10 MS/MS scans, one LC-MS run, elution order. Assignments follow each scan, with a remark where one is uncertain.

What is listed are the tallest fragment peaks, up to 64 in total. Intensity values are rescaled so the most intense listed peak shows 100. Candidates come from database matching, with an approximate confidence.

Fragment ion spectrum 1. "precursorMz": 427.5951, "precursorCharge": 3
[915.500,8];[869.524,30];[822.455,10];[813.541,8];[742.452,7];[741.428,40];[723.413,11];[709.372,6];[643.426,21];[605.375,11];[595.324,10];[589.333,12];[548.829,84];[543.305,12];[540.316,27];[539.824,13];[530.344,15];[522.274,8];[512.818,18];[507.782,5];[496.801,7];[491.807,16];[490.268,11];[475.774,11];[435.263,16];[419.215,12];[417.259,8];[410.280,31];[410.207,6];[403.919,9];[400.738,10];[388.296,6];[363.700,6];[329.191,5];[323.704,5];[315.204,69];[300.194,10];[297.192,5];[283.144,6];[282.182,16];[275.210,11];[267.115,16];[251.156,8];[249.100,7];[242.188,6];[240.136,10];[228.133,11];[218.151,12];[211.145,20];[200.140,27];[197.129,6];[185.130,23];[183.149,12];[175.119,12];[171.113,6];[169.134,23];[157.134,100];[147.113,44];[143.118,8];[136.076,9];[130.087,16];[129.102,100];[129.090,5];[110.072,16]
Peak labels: 147.113 -> y1+, 275.210 -> y2+, 388.296 -> y3+, 741.428 -> y6+, 869.524 -> y7+, 435.263 -> y7++, 491.807 -> y8++, 548.829 -> y9++, 605.375 -> y10++, 403.919 -> y10+++, 185.130 -> b2+, 129.102 -> y1-H2O+, 130.087 -> y1-NH3+, 723.413 -> y6-H2O+, 539.824 -> y9-H2O++, 540.316 -> y9-NH3++, 157.134 -> a2+, 200.140 -> internal IN-CO, 228.133 -> internal IN, 242.188 -> internal LK, 110.072 -> H immonium
Proposed peptides:
1. AINLKSEHLKK (very strong)
Calculated monoisotopic mass: 1279.7612 Da; Species: Methanococcus maripaludis; Residues the ladder does not order: S6-H8

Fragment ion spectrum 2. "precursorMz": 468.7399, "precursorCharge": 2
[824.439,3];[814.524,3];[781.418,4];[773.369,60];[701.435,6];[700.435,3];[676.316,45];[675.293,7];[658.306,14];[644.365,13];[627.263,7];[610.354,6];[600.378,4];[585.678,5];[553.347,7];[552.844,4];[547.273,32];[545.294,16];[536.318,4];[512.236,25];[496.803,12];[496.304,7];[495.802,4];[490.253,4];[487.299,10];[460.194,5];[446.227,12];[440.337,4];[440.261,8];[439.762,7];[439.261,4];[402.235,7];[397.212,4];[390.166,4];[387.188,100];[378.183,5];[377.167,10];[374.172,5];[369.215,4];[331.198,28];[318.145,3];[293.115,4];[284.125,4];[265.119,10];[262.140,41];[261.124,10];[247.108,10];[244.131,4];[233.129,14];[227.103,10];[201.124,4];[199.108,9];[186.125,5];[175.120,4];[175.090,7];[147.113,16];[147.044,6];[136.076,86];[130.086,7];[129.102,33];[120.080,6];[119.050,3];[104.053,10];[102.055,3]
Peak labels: 147.113 -> y1+, 331.198 -> y3+, 446.227 -> y4+, 545.294 -> y5+, 644.365 -> y6+, 293.115 -> b2+, 129.102 -> y1-H2O+, 130.086 -> y1-NH3+, 374.172 -> b3-H2O+, 102.055 -> a1+, 265.119 -> a2+, 136.076 -> Y immonium
Proposed peptides:
1. EYVVDPSK (strong)
Calculated monoisotopic mass: 935.4600 Da; Species: Methanococcus maripaludis; Residues the ladder does not order: E1-Y2, P6-S7
Probable second peptide in the scan: YPEGIDDK, 2+, precursor 468.72. Ions: 261.124 -> b2+, 262.140 -> y2+, 377.167 -> y3+, 390.166 -> b3+, 490.253 -> y4+, 547.273 -> y5+, 676.316 -> y6+, 773.369 -> y7+

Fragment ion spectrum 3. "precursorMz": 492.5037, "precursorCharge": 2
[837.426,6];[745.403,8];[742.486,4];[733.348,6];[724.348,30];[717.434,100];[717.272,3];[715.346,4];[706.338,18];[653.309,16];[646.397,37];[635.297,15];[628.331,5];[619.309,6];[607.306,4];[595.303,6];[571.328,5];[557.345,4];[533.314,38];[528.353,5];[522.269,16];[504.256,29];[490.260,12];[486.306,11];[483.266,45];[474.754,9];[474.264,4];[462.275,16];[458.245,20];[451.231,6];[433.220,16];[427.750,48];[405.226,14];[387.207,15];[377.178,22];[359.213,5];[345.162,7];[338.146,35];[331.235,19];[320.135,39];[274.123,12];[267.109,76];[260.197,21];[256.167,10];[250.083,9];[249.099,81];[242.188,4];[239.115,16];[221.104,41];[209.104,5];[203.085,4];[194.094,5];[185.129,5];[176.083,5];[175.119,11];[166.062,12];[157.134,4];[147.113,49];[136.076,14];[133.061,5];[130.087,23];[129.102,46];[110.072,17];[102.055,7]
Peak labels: no ion series assigned
Proposed peptides: unassigned

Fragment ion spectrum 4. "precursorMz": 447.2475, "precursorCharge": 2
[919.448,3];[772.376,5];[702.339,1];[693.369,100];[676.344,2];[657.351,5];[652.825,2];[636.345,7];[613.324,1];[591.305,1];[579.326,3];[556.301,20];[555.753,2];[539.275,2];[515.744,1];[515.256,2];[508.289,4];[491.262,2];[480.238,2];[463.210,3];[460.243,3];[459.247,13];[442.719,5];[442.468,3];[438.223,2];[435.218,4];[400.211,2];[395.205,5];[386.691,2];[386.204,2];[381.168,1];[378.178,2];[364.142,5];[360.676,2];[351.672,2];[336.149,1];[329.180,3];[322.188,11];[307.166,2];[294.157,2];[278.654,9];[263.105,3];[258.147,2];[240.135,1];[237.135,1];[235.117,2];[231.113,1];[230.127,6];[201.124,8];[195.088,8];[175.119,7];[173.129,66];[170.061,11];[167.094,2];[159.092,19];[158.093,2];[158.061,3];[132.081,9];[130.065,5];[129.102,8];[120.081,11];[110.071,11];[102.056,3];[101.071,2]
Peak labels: no ion series assigned
Proposed peptides: unidentified
A peptide near this m/z would explain some peaks: WGHVKEQFDTPHFR, 4+, precursor 446.72. Ions: 175.119 -> y1+, 322.188 -> y2+, 381.168 -> b3+, 459.247 -> y3+, 480.238 -> b4+, 556.301 -> y4+, 657.351 -> y5+, 772.376 -> y6+, 919.448 -> y7+

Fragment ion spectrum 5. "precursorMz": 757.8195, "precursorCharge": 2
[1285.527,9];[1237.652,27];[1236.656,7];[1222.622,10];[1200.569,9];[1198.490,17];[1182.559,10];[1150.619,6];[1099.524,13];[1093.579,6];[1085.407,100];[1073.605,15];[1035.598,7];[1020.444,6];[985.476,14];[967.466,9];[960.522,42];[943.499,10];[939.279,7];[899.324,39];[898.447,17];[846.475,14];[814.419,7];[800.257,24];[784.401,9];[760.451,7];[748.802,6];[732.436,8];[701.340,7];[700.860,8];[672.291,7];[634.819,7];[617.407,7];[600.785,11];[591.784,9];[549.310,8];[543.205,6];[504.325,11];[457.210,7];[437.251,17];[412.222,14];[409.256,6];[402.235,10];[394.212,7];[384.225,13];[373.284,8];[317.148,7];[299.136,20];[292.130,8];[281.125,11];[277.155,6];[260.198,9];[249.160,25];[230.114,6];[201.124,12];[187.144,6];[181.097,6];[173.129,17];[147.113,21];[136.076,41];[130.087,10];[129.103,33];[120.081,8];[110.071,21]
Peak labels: no ion series assigned
Proposed peptides: unassigned

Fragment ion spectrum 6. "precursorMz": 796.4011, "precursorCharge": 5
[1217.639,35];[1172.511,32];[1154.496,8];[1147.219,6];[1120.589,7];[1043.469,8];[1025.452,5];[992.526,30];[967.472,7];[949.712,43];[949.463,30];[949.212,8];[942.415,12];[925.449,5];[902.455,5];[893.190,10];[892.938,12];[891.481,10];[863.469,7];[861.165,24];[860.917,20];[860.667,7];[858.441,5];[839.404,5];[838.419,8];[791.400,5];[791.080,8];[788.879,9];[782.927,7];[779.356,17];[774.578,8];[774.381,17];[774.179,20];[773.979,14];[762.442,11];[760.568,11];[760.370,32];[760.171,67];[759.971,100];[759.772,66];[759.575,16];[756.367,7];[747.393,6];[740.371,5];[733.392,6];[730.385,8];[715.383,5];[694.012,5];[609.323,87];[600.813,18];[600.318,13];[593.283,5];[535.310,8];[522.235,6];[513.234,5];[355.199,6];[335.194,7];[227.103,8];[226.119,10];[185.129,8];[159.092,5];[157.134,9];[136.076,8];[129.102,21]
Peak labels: no ion series assigned
Proposed peptides: no peptide assigned
A peptide near this m/z would explain some peaks: MKFDAWYTEPQTENLSLSTK, 3+, precursor 797.05. Ions: 335.194 -> y3+, 522.235 -> b4+, 535.310 -> y5+, 779.356 -> b6+, 891.481 -> y8+, 942.415 -> b7+, 992.526 -> y9+, 1043.469 -> b8+, 1120.589 -> y10+, 1172.511 -> b9+, 1217.639 -> y11+

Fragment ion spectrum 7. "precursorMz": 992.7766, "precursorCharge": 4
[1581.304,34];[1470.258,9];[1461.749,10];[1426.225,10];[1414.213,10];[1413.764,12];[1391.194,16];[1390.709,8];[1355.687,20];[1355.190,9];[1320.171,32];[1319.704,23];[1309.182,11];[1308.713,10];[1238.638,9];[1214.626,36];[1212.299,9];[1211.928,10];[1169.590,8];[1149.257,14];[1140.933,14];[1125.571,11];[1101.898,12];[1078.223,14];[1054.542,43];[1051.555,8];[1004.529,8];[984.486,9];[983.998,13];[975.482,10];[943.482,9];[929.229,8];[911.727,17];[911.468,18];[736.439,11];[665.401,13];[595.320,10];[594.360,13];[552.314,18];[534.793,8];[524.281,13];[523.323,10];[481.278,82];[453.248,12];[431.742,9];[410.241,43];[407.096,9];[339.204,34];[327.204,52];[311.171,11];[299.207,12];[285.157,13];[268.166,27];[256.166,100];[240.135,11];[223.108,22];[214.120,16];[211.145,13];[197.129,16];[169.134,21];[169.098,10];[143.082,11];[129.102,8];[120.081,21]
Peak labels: no ion series assigned
Proposed peptides: not identified

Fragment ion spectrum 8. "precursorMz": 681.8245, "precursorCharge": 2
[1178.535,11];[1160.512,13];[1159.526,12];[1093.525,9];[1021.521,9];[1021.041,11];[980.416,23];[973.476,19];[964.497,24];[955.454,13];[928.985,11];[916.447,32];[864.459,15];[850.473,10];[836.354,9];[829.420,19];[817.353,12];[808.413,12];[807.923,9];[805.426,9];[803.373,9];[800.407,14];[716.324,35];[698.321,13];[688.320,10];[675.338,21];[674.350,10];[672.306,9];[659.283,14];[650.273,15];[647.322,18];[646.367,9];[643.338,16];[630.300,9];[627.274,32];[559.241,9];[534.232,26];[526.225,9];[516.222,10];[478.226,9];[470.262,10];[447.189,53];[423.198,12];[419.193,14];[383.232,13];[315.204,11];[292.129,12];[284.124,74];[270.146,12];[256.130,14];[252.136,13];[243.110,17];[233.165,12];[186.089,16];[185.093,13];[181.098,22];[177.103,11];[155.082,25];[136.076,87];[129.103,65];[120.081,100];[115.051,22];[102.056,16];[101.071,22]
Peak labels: no ion series assigned
Proposed peptides: unidentified

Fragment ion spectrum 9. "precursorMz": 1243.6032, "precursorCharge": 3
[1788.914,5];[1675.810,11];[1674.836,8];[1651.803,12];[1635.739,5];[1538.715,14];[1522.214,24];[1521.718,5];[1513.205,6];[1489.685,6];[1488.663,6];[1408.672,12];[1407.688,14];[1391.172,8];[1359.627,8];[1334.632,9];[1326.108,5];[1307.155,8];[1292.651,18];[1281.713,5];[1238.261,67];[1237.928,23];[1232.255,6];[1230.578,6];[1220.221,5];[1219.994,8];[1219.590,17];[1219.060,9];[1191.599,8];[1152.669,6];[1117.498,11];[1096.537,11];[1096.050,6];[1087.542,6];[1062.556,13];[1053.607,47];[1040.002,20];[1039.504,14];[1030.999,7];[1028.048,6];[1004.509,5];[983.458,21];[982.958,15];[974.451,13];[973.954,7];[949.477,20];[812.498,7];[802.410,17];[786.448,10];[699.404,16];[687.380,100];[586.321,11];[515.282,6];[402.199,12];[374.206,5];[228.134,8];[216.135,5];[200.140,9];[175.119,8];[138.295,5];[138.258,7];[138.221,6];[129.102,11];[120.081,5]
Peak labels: no ion series assigned
Proposed peptides: not identified
A peptide near this m/z would explain some peaks: SSNIIALIDMM[Oxidation]EVPAVQLQEIR, 2+, precursor 1243.66. Ions: 175.119 -> y1+, 402.199 -> b4+, 515.282 -> b5+, 586.321 -> b6+, 699.404 -> b7+, 786.448 -> y6+, 1053.607 -> y9+, 1152.669 -> y10+, 1281.713 -> y11+, 1334.632 -> b12+

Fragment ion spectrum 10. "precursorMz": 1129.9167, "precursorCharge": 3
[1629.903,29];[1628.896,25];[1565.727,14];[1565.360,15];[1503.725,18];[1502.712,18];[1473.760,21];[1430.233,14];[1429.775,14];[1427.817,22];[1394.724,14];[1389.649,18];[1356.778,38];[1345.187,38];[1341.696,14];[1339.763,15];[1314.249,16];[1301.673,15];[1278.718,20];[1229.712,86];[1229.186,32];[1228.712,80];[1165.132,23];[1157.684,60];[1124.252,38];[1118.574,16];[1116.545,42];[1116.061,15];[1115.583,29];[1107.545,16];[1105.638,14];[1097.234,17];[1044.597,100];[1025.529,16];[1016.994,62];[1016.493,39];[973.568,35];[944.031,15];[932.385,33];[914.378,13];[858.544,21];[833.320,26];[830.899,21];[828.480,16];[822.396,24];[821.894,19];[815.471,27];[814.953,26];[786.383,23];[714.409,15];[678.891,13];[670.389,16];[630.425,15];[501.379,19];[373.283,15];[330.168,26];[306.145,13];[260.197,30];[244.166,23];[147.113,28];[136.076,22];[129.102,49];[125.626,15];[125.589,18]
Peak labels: no ion series assigned
Proposed peptides: unassigned

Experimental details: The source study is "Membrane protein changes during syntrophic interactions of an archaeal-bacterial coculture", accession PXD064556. Species listed for the study: Nitratidesulfovibrio vulgaris str. Hildenborough and Methanococcus maripaludis S2. Cleaved with trypsin. Mass spectrometer: Orbitrap Exploris 480. Fragmentation method: HCD.